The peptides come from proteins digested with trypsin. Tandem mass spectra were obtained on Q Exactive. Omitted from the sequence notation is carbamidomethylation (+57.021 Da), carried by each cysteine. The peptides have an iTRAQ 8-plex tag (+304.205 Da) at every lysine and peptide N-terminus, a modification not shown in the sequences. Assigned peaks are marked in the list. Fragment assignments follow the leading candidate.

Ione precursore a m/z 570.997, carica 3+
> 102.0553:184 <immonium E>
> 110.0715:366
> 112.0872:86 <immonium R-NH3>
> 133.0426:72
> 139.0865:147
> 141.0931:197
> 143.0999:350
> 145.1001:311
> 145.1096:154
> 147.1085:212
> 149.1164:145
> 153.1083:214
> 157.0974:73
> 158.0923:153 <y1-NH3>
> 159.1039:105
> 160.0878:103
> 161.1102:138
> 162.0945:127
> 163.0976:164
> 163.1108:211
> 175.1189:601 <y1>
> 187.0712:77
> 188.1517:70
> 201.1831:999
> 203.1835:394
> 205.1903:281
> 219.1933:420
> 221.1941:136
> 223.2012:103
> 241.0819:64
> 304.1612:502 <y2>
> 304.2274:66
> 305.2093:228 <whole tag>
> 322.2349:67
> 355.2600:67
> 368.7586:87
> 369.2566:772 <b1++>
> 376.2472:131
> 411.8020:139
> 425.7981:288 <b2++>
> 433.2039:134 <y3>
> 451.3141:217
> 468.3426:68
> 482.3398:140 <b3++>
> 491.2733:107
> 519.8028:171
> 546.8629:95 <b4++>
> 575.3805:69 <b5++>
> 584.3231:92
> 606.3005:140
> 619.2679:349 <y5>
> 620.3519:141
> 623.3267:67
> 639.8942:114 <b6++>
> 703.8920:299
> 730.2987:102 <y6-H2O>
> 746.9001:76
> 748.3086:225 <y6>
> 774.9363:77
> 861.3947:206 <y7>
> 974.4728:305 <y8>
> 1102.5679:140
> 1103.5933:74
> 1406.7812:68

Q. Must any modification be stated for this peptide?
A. No, none to report.

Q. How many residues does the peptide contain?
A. Its length is 9 residues.

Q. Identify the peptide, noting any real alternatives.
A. KLLEGEEER (prob. 99%)

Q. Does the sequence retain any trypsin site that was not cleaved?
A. 1 altogether: after K1.